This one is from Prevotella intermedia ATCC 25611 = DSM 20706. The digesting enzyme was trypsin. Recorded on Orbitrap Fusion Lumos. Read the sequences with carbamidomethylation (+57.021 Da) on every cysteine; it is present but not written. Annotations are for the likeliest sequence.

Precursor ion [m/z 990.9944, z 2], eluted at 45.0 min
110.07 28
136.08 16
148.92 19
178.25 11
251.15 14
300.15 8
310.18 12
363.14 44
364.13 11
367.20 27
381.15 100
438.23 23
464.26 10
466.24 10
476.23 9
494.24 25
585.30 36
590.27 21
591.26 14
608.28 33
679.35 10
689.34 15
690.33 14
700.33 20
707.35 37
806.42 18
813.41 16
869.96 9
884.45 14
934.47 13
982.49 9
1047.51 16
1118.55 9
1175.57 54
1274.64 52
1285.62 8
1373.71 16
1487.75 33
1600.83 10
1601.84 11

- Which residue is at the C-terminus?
  K, lysine.

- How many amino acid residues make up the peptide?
  The peptide is 18 residues long.

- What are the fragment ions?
  110.07 (immonium H), 136.08 (immonium Y), 251.15 (HL internal), 300.15 (ALD internal), 310.18 (y2), 363.14 (b3-H2O), 364.13 (b3-NH3), 367.20 (y3), 381.15 (b3), 438.23 (y4), 464.26 (HLNV internal), 466.24 (a4), 476.23 (b4-H2O), 494.24 (b4), 585.30 (y5), 590.27 (b5-H2O), 591.26 (b5-NH3), 608.28 (b5), 679.35 (a6), 689.34 (b6-H2O), 690.33 (b6-NH3), 700.33 (y6), 707.35 (b6), 806.42 (b7), 813.41 (y7), 884.45 (y8), 934.47 (b9), 1047.51 (y9), 1118.55 (y10), 1175.57 (y11), 1274.64 (y12), 1373.71 (y13), 1487.75 (y14), 1600.83 (y15), 1601.84 (y15 iso1)

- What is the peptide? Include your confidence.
  ENHLNVVGAYALDFAGYK (almost certain, 99%)

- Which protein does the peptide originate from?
  Type IX secretion system membrane protein PorP/SprF (CTM50_09975, A0A2D3NET3), residues 58 to 75; it is shared, with other genes numbering 13.

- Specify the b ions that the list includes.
  b3, b4, b5, b6, b7 and b9.

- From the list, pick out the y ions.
  y2, y3, y4, y5, y6, y7, y8, y9, y10, y11, y12, y13, y14 and y15.